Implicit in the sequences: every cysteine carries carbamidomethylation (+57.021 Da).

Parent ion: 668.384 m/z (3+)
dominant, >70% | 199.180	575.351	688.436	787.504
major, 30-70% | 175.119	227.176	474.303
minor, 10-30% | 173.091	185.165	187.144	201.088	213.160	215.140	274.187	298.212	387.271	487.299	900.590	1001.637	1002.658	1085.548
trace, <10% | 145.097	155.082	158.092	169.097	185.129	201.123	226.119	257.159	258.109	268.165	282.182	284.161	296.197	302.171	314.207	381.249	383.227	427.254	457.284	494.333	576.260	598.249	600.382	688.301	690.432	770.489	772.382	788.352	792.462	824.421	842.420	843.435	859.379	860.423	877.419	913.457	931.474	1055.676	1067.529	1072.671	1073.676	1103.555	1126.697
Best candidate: LLAEGSTSTAATLVITSLVR
Confidence in the match: 99%
Chemical formula: C87H155N23O30
Theoretical neutral mass: 2002.1310 Da
Backbone bonds with an ion: 13 of 19
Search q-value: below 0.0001
Neutral mass: 2002.130 Da
Residues the ladder does not order: G5-A10
Fragment assignments: 175.119 y_1 | 274.187 y_2 | 387.271 y_3 | 474.303 y_4 | 575.351 y_5 | 688.436 y_6 | 787.504 y_7 | 900.590 y_8 | 1001.637 y_9 | 1072.671 y_10 | 227.176 b_2 | 298.212 b_3 | 427.254 b_4 | 931.474 b_10 | 1103.555 b_12 | 158.092 y_1-17 | 257.159 y_2-17 | 842.420 b_9-18 | 913.457 b_10-18 | 1085.548 b_12-18 | 199.180 a_2 | 145.097 int(TA-28) | 155.082 int(TA-18) | 173.091 int(TA) | 185.129 int(LA) | 185.165 int(LV-28) | 187.144 int(TL-28) | 201.088 int(AE) | 201.123 int(SL) | 213.160 int(LV) | 215.140 int(TL) | 258.109 int(AEG) | 284.161 int(ITS-18) | 296.197 int(TLV-18) | 302.171 int(ITS) | 314.207 int(TLV) | 1073.676 y_10 isotope

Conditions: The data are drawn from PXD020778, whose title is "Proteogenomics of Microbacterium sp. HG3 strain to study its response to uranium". Biological source: Microbacterium sp. Sample conditions: strain: HG3. Digestion was done with trypsin. Recorded on Q Exactive HF.